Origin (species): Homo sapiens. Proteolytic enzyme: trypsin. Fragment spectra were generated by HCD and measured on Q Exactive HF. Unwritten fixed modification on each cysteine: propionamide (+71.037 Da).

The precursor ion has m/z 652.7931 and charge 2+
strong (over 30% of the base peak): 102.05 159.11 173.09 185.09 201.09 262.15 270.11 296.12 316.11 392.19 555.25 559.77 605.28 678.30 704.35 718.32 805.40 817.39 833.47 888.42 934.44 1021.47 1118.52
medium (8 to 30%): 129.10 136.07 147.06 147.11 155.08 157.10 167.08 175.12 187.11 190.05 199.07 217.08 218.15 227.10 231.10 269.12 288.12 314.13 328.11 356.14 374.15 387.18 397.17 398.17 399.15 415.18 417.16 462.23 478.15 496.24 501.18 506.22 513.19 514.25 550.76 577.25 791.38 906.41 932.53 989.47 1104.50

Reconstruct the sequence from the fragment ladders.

Taking the precursor at m/z 652.7931 with its charge of 2+, we get a neutral mass of 1303.572 Da.

With water plus a proton (19.018) as the starting point, the y ladder from the C-terminus reads:
y1 147.11: +128.09 = K
y2 218.15: +71.04 = A
y3 392.19: +174.04 = C(+71.04)
y4 555.25: +163.06 = Y
y5 718.32: +163.07 = Y
y6 817.39: +99.07 = V
y7 888.42: +71.03 = A
y8 989.47: +101.05 = T
y9 1104.50: +115.03 = D
From the end of the y ladder to the whole peptide (MH+): 200.08 = possibly A + E (order not shown)

In the b series, reading runs from the N-terminus and begins at a proton (1.007):
b2 201.09: +200.08 = possibly A + E (order not shown)
b3 316.11: +115.02 = D
b4 417.16: +101.05 = T

So far the sequence reads {200.08}DTAVYYCAK, with masses in place of the unread parts.

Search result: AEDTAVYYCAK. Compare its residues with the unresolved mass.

200.08: AE, 200.080 by calculation
Total: 1303.575 Da calculated, 1303.572 Da from the precursor.

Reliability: firm
Ions assigned:
y1	147.11
y2	218.15
y3	392.19
y4	555.25
y5	718.32
y6	817.39
y7	888.42
y8	989.47
y9	1104.50
b2	201.09
b3	316.11
b4	417.16
y1-H2O	129.10
b4-H2O	399.15
a2	173.09
a3	288.12
internal DTAV	387.18
internal YYC	501.18
imm. E	102.05
imm. Y	136.07
Further peaks fit a co-eluting peptide: SVPSETVVEDSR/2 at m/z 652.82, with y1 175.12, b2 187.11, y2 262.15, y4 506.22, y5 605.28, y6 704.35, y7 805.40, y8 934.44, y9 1021.47, y10 1118.52